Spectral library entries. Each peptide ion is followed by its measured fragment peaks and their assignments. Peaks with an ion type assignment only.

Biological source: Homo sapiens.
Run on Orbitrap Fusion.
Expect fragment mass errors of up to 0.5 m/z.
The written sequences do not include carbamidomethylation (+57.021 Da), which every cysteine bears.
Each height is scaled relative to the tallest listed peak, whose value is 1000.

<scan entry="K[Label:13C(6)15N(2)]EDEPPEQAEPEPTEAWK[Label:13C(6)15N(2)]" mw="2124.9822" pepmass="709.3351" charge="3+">
<Mz>324.2 341.2 370.2 412.2 481.5 483.4 492.2 510.3 511.2 516.9 523.3 541.3 607.3 608.3 625.3 642.5 739.4 740.4 833.4 834.3 868.4 961.4 962.4 965.5 966.5 1032.5 1033.5 1161.6 1162.6 1165.6</Mz>
<i>146 194 101 126 101 197 147 247 99 196 150 120 329 101 156 107 786 363 367 171 116 171 107 1000 497 200 104 157 121 135</i>
<label>"y2-NH3" "y2" "y6++" "y3" "b8++" "y8++" "b4-H2O" "b4" "b4 isotope" "b9++" "y4-H2O" "y4" "b5" "b5 isotope" "y5-NH3" "y5" "y6" "y6 isotope" "b7" "b7 isotope" "y7" "b8" "b8 isotope" "y8" "y8 isotope" "b9" "b9 isotope" "b10" "b10 isotope" "y10"</label>
</scan>
ID confidence: 0.99

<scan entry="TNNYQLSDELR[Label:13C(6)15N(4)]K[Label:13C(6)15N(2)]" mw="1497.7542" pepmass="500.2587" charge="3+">
<Mz>136.0 155.1 199.1 216.1 312.1 330.2 383.2 434.3 493.2 563.4 678.4 747.4 765.4 766.4 878.4 879.4 1006.5</Mz>
<i>849 245 318 428 218 250 242 507 170 421 372 176 1000 378 641 281 251</i>
<label>"Y immonium" "y1" "b2-NH3" "b2" "b3-H2O" "b3" "y6++" "y3" "b4" "y4" "y5" "y6-H2O" "y6" "y6 isotope" "y7" "y7 isotope" "y8"</label>
</scan>
ID confidence: 0.99

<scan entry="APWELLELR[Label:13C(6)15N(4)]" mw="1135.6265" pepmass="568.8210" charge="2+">
<Mz>141.1 159.0 167.1 169.0 185.1 280.2 298.2 355.1 409.3 427.3 484.3 533.6 540.4 541.4 653.4 654.4 764.5 782.5 783.5 950.5 968.6 969.5 1065.6 1066.6</Mz>
<i>458 420 38 224 196 57 439 69 35 126 91 382 351 65 609 182 96 953 379 40 1000 650 59 32</i>
<label>"a2" "W immonium" "y1-H2O" "b2" "y1" "y2-H2O" "y2" "b3" "y3-H2O" "y3" "b4" "y8++" "y4" "y4 isotope" "y5" "y5 isotope" "y6-H2O" "y6" "y6 isotope" "y7-H2O" "y7" "y7 isotope" "y8" "y8 isotope"</label>
</scan>
ID confidence: 0.99

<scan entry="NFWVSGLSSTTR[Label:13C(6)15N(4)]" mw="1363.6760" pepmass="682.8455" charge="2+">
<Mz>120.1 159.1 185.1 234.1 262.0 286.1 431.2 448.2 449.2 474.3 561.3 674.4 731.4 732.5 800.5 818.5 819.5 899.5 917.5 918.5 1086.6 1103.6 1104.6</Mz>
<i>282 614 121 632 234 155 73 510 113 80 155 84 302 88 80 1000 350 82 721 290 66 562 267</i>
<label>"F immonium" "W immonium" "y1" "a2" "b2" "y2" "b3-NH3" "b3" "b3 isotope" "y4" "y5" "y6" "y7" "y7 isotope" "y8-H2O" "y8" "y8 isotope" "y9-H2O" "y9" "y9 isotope" "y10-NH3" "y10" "y10 isotope"</label>
</scan>
ID confidence: 0.99

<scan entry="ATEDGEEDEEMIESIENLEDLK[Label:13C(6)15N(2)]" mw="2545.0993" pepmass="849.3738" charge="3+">
<Mz>173.1 268.1 284.1 302.1 383.2 512.2 585.2 603.2 625.4 714.3 739.4 740.3 829.2 851.4 868.4 869.4 958.2 976.3 981.6 982.5 1068.5 1069.5 1087.3 1105.4 1106.3 1179.6 1197.6 1198.6 1236.3 1237.4 1310.6</Mz>
<i>458 422 273 197 406 381 226 219 280 219 517 240 208 231 1000 585 227 203 459 270 939 651 373 641 387 199 764 500 307 294 192</i>
<label>"b2" "y2" "b3-H2O" "b3" "y3" "y4" "b6-H2O" "b6" "y5" "b7-H2O" "y6" "y6 isotope" "b8-H2O" "y7-NH3" "y7" "y7 isotope" "b9-H2O" "b9" "y8" "y8 isotope" "y9" "y9 isotope" "b10-H2O" "b10" "b10 isotope" "y10-H2O" "y10" "y10 isotope" "b11" "b11 isotope" "y11"</label>
</scan>
ID confidence: 0.99

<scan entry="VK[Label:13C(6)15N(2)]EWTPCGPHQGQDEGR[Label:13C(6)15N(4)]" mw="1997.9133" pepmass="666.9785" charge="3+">
<Mz>185.1 236.1 242.1 365.2 371.2 625.9 671.3 674.5 724.9 782.4 799.5 800.4 879.9 882.3 1033.5 1090.5 1091.5 1347.5 1348.5</Mz>
<i>106 119 197 149 172 209 200 1000 213 95 194 119 172 128 112 236 138 256 101</i>
<label>"y1" "b2" "y2" "b3" "y3" "y11++" "y6" "y12++" "y13++" "y7-NH3" "y7" "y7 isotope" "b15++" "y15++" "y9" "y10" "y10 isotope" "y12" "y12 isotope"</label>
</scan>
ID confidence: 0.99